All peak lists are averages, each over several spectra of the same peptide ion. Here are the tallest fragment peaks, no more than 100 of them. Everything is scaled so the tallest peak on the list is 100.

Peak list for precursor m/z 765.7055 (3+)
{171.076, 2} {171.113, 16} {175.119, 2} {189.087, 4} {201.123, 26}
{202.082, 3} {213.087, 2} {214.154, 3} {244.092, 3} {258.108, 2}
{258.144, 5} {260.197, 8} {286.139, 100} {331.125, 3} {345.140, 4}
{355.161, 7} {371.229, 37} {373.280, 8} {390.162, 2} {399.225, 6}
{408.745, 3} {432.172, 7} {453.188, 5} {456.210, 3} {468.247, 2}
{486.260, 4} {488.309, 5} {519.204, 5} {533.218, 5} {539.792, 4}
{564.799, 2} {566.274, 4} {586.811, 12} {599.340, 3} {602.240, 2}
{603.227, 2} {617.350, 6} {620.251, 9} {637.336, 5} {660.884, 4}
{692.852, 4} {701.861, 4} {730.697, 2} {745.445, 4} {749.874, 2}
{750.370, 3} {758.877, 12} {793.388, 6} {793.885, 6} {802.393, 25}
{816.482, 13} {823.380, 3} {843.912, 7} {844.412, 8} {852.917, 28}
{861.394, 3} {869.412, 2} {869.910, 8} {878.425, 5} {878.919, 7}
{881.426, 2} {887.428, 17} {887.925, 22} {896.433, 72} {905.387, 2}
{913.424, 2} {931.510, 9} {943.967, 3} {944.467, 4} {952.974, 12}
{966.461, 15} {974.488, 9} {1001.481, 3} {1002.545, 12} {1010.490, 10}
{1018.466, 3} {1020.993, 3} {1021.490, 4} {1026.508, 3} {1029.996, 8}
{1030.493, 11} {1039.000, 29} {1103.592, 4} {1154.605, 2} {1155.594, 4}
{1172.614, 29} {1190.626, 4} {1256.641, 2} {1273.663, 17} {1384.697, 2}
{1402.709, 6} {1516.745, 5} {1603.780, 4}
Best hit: IGDISTS(+57.02)NEMSTADAKEDLIK - 99%
Mods: carbamidomethylation on S7 | Intensity explained: 45% | Bond coverage: 14 of 20 | Order not shown by the fragments: I1-G2, T6-M10, I20-K21
Peaks accounted for:
171.113 b2
258.108 ADA internal
258.144 a3
260.197 y2
286.139 b3
371.229 a4
373.280 y3
399.225 b4
408.745 y7^2
468.247 b5-H2O
486.260 b5
488.309 y4
586.811 y11-H2O^2
599.340 y5-H2O
617.350 y5
745.445 y6
816.482 y7
896.433 y16-H2O^2
931.510 y8
1002.545 y9
1018.466 b19^2
1103.592 y10
1172.614 y11-H2O
1190.626 y11

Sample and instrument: The origin of the sample is Escherichia coli. Fragmentation used: HCD.